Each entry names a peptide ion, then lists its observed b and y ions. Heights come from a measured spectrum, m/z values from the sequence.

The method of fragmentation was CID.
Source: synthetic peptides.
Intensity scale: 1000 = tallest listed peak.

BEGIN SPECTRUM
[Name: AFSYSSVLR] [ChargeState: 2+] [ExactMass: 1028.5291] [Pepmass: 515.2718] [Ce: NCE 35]
m/z	интенсивность	отнесение
175.1190	24	y1
219.1128	249	b2
281.1714	1	y5^2+
288.2030	70	y2
306.1448	104	b3
387.2714	47	y3
406.2191	78	y7^2+
469.2082	44	b4
474.3035	109	y4
479.7533	42	y8^2+
556.2402	40	b5
561.3355	277	y5
643.2722	21	b6
724.3988	224	y6
742.3406	25	b7
811.4308	1000	y7
855.4247	29	b8
958.4993	1	y8
END SPECTRUM

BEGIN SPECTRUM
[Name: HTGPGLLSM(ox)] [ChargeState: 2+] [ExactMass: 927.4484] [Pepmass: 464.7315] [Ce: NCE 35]
m/z	интенсивность	отнесение
166.0532	264	y1
197.0977	5	b4^2+
239.1139	35	b2
253.0853	729	y2
282.1505	1	b6^2+
296.1353	19	b3
338.6925	14	b7^2+
366.1693	600	y3
382.2085	85	b8^2+
393.1881	16	b4
450.2096	30	b5
479.2534	13	y4
536.2748	7	y5
563.2936	565	b6
633.3276	28	y6
676.3777	1000	b7
690.3491	23	y7
763.4097	345	b8
791.3968	2	y8
END SPECTRUM

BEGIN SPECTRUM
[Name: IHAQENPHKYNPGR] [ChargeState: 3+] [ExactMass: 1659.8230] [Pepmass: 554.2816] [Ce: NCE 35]
m/z	интенсивность	отнесение
165.1002	1	y3^2+
175.1190	2	y1
225.6266	1	b4^2+
232.1404	1	y2
251.1503	137	b2
290.1479	1	b5^2+
303.6534	1	y5^2+
322.1874	31	b3
329.1932	15	y3
347.1694	1	b6^2+
367.7008	14	y6^2+
436.2303	31	y7^2+
443.2361	17	y4
450.2459	22	b4
464.2252	13	b8^2+
484.7567	36	y8^2+
528.2727	31	b9^2+
541.7781	81	y9^2+
579.2885	19	b5
606.2994	96	y5
609.8044	8	b10^2+
666.8258	7	b11^2+
670.3287	74	y11^2+
693.3315	19	b6
705.8473	1000	y12^2+
715.3522	1	b12^2+
734.3944	36	y6
743.8629	9	b13^2+
774.3767	18	y13^2+
790.3842	3	b7
871.4533	4	y7
927.4431	5	b8
968.5061	16	y8
1055.5381	1	b9
1082.5490	6	y9
1211.5916	1	y10
END SPECTRUM

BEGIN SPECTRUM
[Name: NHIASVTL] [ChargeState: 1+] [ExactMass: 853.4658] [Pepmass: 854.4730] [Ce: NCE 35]
m/z	интенсивность	отнесение
252.1091	101	b2
332.2180	4	y3
365.1932	420	b3
419.2500	104	y4
436.2303	515	b4
490.2871	17	y5
523.2623	209	b5
603.3712	117	y6
622.3307	1000	b6
723.3784	819	b7
740.4301	100	y7
END SPECTRUM